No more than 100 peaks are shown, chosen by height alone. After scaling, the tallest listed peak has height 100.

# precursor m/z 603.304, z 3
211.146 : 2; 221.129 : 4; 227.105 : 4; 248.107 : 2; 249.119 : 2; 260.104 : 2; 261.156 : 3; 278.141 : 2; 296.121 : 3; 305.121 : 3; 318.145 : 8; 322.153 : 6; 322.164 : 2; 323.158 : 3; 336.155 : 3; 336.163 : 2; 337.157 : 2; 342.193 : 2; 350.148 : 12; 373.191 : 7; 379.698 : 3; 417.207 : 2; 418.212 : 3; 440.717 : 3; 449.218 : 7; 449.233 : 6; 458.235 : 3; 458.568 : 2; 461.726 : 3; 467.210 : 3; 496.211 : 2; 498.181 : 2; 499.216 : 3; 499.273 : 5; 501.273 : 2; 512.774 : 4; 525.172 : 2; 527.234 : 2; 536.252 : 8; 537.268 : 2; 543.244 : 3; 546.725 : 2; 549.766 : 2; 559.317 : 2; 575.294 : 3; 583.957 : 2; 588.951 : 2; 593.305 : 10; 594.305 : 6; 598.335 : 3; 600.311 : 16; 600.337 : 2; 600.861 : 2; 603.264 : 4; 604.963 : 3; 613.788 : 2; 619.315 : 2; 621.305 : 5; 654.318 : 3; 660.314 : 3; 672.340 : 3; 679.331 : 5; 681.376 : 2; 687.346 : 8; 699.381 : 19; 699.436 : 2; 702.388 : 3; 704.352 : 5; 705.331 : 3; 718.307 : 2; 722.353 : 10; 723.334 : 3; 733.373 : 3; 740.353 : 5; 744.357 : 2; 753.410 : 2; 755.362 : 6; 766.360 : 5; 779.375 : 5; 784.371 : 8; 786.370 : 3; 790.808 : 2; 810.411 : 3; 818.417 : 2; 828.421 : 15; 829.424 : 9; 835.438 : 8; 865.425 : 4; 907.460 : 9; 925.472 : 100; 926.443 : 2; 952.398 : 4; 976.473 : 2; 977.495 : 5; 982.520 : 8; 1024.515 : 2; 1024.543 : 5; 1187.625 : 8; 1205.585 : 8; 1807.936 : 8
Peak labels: y5 = 600.311, y6 +V = 699.381, y7 +E = 828.421, y8 +P = 925.472, y9 +V = 1024.543, y9^2 = 512.774, y11^2 +WY = 687.346, b2 +TF = 249.119, b3 +S = 336.155, b5 +VW = 621.305, b6 +Y = 784.371, y6-H2O = 681.376, y7-H2O = 810.411, y8-H2O = 907.460, b3-H2O = 318.145, b4-H2O = 417.207, b6-H2O = 766.360, b7-H2O = 865.425, a2 = 221.129, a5 = 593.305, PE internal = 227.105, WY-CO internal = 322.153, WY internal = 350.148, VWY internal = 449.218, SVWY internal = 536.252, WY-CO internal 13C = 323.158, a5 13C = 594.305, y7 13C = 829.424
Proposed peptide: TFSVWYVPEVTGTH[+57.0215]K
Probability: 0.65
Measured neutral mass: 1806.890 Da

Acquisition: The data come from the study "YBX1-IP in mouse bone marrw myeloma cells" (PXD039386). The sample was sourced from Mus musculus. Proteins interacting with YBX1 were immunoprecipitated from total lysate of mouse bone marrow myeloma cells using a YBX1 antibody and identified by mass spectrometry. Experimental condition: material: bone marrow myeloma cells; treatment: immunoprecipitation with anti-YBX1 antibody; extract: YBX1 immunoprecipitate, in-gel trypsin digest. The proteins were cleaved with trypsin. These are CID spectra acquired on Q Exactive HF.